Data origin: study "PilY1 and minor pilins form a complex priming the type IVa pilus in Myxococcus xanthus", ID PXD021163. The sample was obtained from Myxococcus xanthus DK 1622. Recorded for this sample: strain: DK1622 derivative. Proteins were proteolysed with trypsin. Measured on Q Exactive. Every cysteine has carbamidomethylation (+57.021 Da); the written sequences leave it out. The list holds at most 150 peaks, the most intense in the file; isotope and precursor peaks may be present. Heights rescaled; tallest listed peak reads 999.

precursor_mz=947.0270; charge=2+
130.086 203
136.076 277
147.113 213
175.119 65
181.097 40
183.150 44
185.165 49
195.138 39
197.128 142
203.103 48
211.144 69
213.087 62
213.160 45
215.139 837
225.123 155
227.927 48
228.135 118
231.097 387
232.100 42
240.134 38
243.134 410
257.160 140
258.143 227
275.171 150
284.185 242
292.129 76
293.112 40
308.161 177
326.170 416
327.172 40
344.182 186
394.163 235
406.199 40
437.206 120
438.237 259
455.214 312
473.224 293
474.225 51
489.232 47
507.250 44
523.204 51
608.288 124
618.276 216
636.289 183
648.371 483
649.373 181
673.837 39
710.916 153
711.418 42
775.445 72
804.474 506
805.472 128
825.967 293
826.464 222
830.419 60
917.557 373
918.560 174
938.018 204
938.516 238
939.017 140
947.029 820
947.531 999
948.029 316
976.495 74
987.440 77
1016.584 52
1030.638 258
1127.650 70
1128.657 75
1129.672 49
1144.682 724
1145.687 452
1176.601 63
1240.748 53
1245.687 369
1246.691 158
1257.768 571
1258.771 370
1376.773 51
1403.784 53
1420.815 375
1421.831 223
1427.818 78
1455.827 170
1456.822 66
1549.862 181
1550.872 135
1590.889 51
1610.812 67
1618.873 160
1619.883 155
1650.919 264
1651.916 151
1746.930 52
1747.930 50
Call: EITEYLNLLRPIYQK
Probability correct: 0.99
Modified residues: none
Chemical formula: C88H141N21O25
Precursor error: -0.7 ppm
Taxon: Myxococcus xanthus
Stretches of unproven order: E1-I2, P11-I12
Interpreted peaks: 947.531: precursor++ iso1; 215.139: a2+; 947.029: precursor++; 1144.682: y9+; 1257.768: y10+; 804.474: y6+; 648.371: y5+; 1145.687: y9+ iso1; 326.170: b3-H2O+; 243.134: b2+; 231.097: internal-TE; 1420.815: y11+; 917.557: y7+; 1258.771: y10+ iso1; 1245.687: b10+; 948.029: precursor++ iso2; 455.214: b4-H2O+; 825.967: y13++; 473.224: b4+; 136.076: Y immonium; 1650.919: y13+; 438.237: y3+; 1030.638: y8+; 938.516: precursor-H2O++ iso1; 394.163: internal-TEY; 258.143: y2-NH3+; 1421.831: y11+ iso1; 826.464: y13++ iso1; 618.276: b5-H2O+; 147.113: y1+; 938.018: precursor-H2O++; 130.086: y1-NH3+; 344.182: b3+; 636.289: b5+; 649.373: y5+ iso1; 1549.862: y12+; 918.560: y7+ iso1; 1455.827: b12+; 1618.873: b13+; 1246.691: b10+ iso1; 225.123: b2-H2O+; 1619.883: b13+ iso1; 710.916: y11++; 1651.916: y13+ iso1; 275.171: y2+; 939.017: precursor-H2O++ iso2; 257.160: y2-H2O+; 1550.872: y12+ iso1; 805.472: y6+ iso1; 608.288: a5+; 228.135: internal-LN; 1427.818: a12+; 292.129: internal-YQ; 1128.657: y9-NH3+ iso1; 976.495: b8+; 775.445: y12++; 1127.650: y9-NH3+; 211.144: internal-PI; 1456.822: b12+ iso1; 213.087: internal-TE-H2O; 1240.748: y10-NH3+; 1746.930: b14+; 474.225: b4+ iso1; 1590.889: a13+; 1747.930: b14+ iso1; 203.103: internal-TE-CO; 183.150: internal-PI-CO; 232.100: internal-TE iso1; 711.418: y11++ iso1; 406.199: internal-EYL; 327.172: b3-H2O+ iso1; 293.112: internal-EY